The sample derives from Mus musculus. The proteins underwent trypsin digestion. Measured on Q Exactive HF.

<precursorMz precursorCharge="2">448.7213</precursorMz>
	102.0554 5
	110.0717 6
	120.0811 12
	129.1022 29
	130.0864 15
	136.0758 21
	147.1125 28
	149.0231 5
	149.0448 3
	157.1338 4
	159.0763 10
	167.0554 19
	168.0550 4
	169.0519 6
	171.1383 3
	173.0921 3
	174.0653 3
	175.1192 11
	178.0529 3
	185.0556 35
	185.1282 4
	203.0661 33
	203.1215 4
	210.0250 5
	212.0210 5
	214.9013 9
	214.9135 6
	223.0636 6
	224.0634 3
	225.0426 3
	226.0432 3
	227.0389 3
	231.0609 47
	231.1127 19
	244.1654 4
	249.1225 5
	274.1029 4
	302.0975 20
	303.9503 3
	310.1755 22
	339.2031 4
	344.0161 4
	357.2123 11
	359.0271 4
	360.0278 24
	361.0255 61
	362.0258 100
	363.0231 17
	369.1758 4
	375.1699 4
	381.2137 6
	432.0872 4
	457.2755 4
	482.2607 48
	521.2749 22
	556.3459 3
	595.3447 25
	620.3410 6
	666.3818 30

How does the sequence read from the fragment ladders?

The precursor at m/z 448.7213, charge 2+, has a neutral mass of 895.428 Da.

y series (read from the C-terminus; start 19.018, water plus a proton):
y1 147.1125: +128.0947 = K
y2 310.1755: +163.0630 = Y
y3 381.2137: +71.0382 = A
y4 482.2607: +101.0470 = T
y5 595.3447: +113.0840 = L/I
y6 666.3818: +71.0371 = A
Spacing between the final y ion and MH+: 230.05 = possibly D + D

Reading the b ions from the N-terminus, with a proton (1.007) as the start:
b2 231.0609: +230.0536 = possibly D + D
b3 302.0975: +71.0366 = A

From these steps alone: <gap 230.0536>ALTAYK. L stands for leucine or isoleucine, which have the same mass.

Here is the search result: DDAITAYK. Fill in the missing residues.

Gap 230.0536 -> DD (230.054)
The peptide's calculated mass is 895.429 Da.

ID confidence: 0.99
Fragment ions: y1-H2O (129.10), y1-NH3 (130.09), immonium Y (136.08), y1 (147.11), a2 (203.07), b2 (231.06), a3 (274.10), b3 (302.10), y2 (310.18), int AITA (357.21), y3 (381.21), y4 (482.26), y5 (595.34), y6 (666.38)